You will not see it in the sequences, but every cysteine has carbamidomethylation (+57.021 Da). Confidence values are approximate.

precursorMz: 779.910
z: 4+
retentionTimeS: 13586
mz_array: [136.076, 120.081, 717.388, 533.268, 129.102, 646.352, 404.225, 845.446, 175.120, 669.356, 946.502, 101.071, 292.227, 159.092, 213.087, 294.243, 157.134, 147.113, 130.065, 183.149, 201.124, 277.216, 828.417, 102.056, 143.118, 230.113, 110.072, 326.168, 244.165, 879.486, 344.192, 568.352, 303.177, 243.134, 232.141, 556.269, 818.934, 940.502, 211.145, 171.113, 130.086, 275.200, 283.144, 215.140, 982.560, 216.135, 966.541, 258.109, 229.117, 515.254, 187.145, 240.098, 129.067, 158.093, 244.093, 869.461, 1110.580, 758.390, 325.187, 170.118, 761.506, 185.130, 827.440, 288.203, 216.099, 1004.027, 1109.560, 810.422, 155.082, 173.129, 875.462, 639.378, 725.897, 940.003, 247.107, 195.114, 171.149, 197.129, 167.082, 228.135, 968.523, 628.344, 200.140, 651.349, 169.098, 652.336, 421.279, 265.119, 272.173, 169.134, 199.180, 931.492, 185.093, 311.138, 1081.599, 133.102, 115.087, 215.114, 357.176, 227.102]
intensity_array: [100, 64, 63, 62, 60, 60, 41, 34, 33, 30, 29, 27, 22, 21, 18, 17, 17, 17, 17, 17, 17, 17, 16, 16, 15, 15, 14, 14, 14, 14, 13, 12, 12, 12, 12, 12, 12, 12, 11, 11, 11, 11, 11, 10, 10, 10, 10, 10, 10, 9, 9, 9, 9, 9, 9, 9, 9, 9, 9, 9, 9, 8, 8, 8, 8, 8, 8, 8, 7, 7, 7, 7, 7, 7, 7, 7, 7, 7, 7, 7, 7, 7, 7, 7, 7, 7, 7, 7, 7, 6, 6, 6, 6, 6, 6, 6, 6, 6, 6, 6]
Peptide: KSQPDLPISKIDQWLEQYTQAIETAGR via the M+1 peak, 90%
Modifications: none
Calculated monoisotopic mass: 3114.5986 Da
Bonds covered: 18 of 26
Source protein: Lymphocyte-specific protein 1 (LSP1, P33241)
Protein's organism: Homo sapiens
Measured neutral mass: 3115.611 Da (M+1 peak)
Order not shown by the fragments: K1-S2, P4-D5, P7-I8, S9-Q13, L15-E16
Explained peaks: 101.071 = immonium Q, 102.056 = immonium E, 129.067 = AG internal, 136.076 = immonium Y, 157.134 = AI-CO internal, 158.093 = y1-NH3, 159.092 = immonium W, 173.129 = IS-CO internal, 175.120 = y1, 183.149 = LP-CO internal, 185.093 = PD-CO internal, 185.130 = AI internal, 201.124 = IS internal, 211.145 = LP internal, 213.087 = PD internal, 215.114 = y2-NH3, 215.140 = LE-CO internal, 216.099 = SQ internal, 216.135 = b2, 229.117 = DL internal, 230.113 = TQ internal, 232.141 = y2, 240.098 = EQ-H2O internal, 243.134 = LE internal, 244.093 = DQ internal, 247.107 = YT-H2O internal, 258.109 = EQ internal, 265.119 = YT internal, 303.177 = y3, 326.168 = PDL internal, 344.192 = b3, 357.176 = IDQ internal, 404.225 = y4, 515.254 = y5-H2O, 533.268 = y5, 556.269 = b5, 628.344 = y6-H2O, 646.352 = y6, 651.349 = b6-H2O, 652.336 = b6-NH3, 669.356 = b6, 717.388 = y7, 725.897 = b13++, 810.422 = b14-NH3++, 818.934 = b14++, 827.440 = y8-H2O, 828.417 = y8-NH3, 845.446 = y8, 879.486 = b8, 931.492 = b16-NH3++, 940.003 = b16++, 940.502 = b16++ 13C, 946.502 = y9, 1004.027 = b17++, 1109.560 = y10

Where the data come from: The sample under study is from Homo sapiens. Recorded for this sample: material: peripheral blood mononuclear cells; treatment: inflammatory stimulation; extract: nuclear proteins; method: Q Exactive LC-MS/MS. Proteins were subjected to digestion with trypsin. Acquired with HCD fragmentation.